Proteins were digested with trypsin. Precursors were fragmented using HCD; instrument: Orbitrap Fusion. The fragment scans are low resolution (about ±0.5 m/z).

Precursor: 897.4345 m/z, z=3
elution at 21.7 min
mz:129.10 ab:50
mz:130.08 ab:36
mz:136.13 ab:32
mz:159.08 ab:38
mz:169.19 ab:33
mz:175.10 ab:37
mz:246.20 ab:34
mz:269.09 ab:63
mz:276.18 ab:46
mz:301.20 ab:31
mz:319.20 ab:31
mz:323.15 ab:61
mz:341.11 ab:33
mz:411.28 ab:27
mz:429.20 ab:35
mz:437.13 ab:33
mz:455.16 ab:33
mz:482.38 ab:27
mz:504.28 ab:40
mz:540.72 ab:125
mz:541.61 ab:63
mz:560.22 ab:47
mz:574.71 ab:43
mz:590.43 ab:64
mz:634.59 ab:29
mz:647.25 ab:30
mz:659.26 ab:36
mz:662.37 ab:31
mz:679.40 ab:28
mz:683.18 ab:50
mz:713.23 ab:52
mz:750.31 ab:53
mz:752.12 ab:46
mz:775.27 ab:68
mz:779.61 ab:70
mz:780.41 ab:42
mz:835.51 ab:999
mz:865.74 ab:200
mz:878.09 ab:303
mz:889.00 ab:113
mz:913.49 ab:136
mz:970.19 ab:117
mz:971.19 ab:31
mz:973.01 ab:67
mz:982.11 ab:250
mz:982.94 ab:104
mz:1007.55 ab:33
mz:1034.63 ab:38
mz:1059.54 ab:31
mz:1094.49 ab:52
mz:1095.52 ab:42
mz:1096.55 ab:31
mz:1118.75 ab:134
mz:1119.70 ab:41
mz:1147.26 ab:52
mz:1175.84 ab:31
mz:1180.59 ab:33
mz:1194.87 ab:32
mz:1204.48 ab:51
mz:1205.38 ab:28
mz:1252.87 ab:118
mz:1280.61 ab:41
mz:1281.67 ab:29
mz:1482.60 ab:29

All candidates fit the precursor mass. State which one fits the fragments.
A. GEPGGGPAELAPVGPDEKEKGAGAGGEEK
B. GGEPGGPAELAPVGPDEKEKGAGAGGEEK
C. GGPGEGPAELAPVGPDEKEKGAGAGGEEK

The peptide is GEPGGGPAELAPVGPDEKEKGAGAGGEEK (A).

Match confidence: 0.99
Labelled peaks: y27³⁺ at 835.51, y18²⁺ at 878.09, b10 at 865.74, y19²⁺ at 913.49, y23²⁺ at 1118.75, y27²⁺ at 1252.87, y20²⁺ at 970.19, y6 at 590.43, y24²⁺ at 1147.26, y26²⁺ at 1204.48, y2 at 276.18, y21²⁺ at 1034.63, b2-H2O at 169.19, b4 at 341.11, b6 at 455.16, y25²⁺ at 1175.84